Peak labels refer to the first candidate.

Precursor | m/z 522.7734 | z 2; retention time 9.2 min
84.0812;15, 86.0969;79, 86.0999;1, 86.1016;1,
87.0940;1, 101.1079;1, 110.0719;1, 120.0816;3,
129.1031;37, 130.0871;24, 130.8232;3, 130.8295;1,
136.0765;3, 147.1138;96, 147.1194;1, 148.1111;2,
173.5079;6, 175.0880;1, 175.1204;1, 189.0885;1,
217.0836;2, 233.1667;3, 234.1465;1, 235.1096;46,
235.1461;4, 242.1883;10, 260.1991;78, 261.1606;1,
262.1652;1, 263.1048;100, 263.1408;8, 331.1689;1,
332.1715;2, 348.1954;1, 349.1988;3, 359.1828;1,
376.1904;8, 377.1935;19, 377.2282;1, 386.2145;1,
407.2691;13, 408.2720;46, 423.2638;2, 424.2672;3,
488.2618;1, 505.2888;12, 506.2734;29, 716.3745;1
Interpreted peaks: 147.1138 -> y1 +K | 386.2145 -> y7^2 | 129.1031 -> y1-H2O | 130.0871 -> y1-NH3 | 84.0812 -> imm K-NH3 | 101.1079 -> imm K | 110.0719 -> imm H | 120.0816 -> imm F
Putative peptide: AAMHAFPTAK
Match confidence: 50%
Other candidates: nothing close
Neutral mass: 1043.532 Da

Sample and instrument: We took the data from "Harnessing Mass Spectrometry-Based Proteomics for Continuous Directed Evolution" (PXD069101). The sample was prepared from Saccharomyces cerevisiae. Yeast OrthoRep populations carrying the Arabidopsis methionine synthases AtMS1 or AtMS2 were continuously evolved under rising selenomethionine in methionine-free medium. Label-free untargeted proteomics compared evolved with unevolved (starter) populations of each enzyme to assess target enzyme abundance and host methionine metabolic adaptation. The sample: method: nano C18 LC, Orbitrap Fusion DDA, label-free. The enzyme used for digestion was trypsin. The technique used to fragment the peptides was HCD.